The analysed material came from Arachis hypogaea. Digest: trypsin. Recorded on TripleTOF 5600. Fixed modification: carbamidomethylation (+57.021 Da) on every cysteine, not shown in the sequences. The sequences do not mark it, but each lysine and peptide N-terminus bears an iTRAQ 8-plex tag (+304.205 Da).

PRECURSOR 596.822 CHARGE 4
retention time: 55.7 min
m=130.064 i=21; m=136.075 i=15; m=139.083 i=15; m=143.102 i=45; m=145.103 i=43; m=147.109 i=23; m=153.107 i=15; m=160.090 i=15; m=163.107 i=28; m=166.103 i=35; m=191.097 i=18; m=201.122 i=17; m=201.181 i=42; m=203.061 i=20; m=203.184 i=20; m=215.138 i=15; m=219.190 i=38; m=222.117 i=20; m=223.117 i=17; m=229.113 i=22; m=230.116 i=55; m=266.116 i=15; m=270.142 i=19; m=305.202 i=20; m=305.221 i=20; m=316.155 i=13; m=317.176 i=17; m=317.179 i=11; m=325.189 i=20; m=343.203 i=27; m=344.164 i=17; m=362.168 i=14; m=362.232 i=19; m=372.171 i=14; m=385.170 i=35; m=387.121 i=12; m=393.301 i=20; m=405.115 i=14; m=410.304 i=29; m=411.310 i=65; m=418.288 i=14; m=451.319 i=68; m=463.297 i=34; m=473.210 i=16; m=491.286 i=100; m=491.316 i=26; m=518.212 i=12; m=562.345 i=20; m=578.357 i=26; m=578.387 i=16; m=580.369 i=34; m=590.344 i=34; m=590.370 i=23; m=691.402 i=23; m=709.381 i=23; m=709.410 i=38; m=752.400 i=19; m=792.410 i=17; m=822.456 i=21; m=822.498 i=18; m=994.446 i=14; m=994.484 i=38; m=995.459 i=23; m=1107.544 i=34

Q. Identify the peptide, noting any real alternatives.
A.
  WVSDSDIITQILEEK [0.99]

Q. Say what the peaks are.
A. 491.286 b1 | 451.319 y1 | 994.484 b6 | 709.410 y3 | 463.297 a1 | 580.369 y2 | 1107.544 b7 | 590.370 b2 | 691.402 y3-18 | 562.345 y2-18 | 822.498 y4 | 792.410 b4

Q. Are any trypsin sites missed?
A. None present.